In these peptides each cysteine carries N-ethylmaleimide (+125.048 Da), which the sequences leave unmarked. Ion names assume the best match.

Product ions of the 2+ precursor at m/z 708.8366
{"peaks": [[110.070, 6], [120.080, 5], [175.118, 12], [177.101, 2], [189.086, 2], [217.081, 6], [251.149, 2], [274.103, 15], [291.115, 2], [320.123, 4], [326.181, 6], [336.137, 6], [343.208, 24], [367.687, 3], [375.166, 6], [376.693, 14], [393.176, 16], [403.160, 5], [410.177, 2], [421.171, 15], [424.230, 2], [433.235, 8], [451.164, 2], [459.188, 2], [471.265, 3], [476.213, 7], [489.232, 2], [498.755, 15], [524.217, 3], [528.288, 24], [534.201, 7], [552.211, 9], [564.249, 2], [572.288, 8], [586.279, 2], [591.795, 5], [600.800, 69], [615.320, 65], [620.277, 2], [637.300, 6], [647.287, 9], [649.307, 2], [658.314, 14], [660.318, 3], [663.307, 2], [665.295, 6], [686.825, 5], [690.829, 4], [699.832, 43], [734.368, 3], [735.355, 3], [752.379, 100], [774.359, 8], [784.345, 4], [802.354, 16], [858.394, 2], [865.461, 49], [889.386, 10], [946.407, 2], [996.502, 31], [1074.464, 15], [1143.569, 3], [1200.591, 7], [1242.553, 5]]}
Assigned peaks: 175.12: y1; 343.21: y3; 471.27: y4; 528.29: y5; 615.32: y6; 752.38: y7; 376.69: y7^2; 865.46: y8; 433.24: y8^2; 996.50: y9; 498.76: y9^2; 1143.57: y10; 572.29: y10^2; 1200.59: y11; 600.80: y11^2; 658.31: y12^2; 217.08: b2; 274.10: b3; 421.17: b4; 552.21: b5; 665.30: b6; 802.35: b7; 889.39: b8; 946.41: b9; 1074.46: b10; 1242.55: b12; 326.18: y3-NH3; 734.37: y7-H2O; 735.36: y7-NH3; 367.69: y7-H2O^2; 424.23: y8-H2O^2; 591.80: y11-H2O^2; 649.31: y12-H2O^2; 403.16: b4-H2O; 534.20: b5-H2O; 647.29: b6-H2O; 784.35: b7-H2O; 189.09: a2; 393.18: a4; 524.22: a5; 637.30: a6; 774.36: a7; 699.83: p-H2O^2; 251.15: internal LH; 320.12: internal DGF; 336.14: internal GFM; 410.18: internal HSGQ; 451.16: internal DGFM; 110.07: imm H; 120.08: imm F
Top candidate: TDGFMLHSGQPAR
Match confidence: 99%
Other contenders: none found
Chemical formula: C60H93N19O19S; Monoisotopic mass: 1415.6616 Da; Intensity explained: 94%; Cleavages seen: 11 of 12; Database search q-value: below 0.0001; Observed mass: 1415.659 Da; Residues whose order the peaks leave open: P11-A12

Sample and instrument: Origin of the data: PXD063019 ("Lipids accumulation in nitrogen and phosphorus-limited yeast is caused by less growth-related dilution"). Species in the dataset: Yarrowia lipolytica and Rhodotorula toruloides. Experimental condition: strain: IFO0880; material: cells; method: label-free data-dependent acquisition, Orbitrap Fusion Lumos. The protein sample was treated with trypsin for digestion. Peptide fragmentation: HCD.